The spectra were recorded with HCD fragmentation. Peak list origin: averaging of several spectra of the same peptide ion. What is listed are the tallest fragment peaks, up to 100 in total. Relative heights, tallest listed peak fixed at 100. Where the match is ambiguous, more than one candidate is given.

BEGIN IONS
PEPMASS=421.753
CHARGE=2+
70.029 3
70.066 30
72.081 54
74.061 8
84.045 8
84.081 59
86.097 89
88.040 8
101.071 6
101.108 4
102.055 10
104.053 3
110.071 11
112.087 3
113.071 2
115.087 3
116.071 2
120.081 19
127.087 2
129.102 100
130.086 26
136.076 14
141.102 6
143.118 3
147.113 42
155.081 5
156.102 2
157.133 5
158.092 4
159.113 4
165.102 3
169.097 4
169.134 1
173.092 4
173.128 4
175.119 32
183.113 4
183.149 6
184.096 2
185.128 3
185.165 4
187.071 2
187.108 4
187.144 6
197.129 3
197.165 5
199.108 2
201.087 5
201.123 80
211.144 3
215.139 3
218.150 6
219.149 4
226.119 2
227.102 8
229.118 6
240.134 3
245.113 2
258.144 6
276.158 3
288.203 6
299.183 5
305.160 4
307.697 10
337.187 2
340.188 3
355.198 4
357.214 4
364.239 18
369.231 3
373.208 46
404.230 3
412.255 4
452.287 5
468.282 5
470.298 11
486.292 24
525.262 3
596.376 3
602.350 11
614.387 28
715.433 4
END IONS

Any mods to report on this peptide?
None to report.

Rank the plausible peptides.
DIKLPEK
Confidence: near certain, 99%

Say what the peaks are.
y1 at 147.113; y2 at 276.158; y3 at 373.208; y4 at 486.292; y5 at 614.387; y5++ at 307.697; y6++ at 364.239; b2 at 229.118; b3 at 357.214; b4 at 470.298; y1-H2O at 129.102; y1-NH3 at 130.086; y2-H2O at 258.144; y3-H2O at 355.198; y4-H2O at 468.282; y5-H2O at 596.376; y5-NH3++ at 299.183; b3-NH3 at 340.188; b4-H2O at 452.287; a1 at 88.040; a2 at 201.123; int(LP-CO) at 183.149; int(PE-CO) at 199.108; int(LP) at 211.144; int(PE) at 227.102; imm P at 70.066; imm E-H2O at 84.045; imm K-NH3 at 84.081; imm L/I at 86.097; imm K at 101.108; imm E at 102.055

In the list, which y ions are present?
y1, y2, y3, y4, y5 and y6.

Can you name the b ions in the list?
b2, b3 and b4.

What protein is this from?
HTH-type transcriptional regulator CysB (cysB, P0A9F3), residues 318 to 324.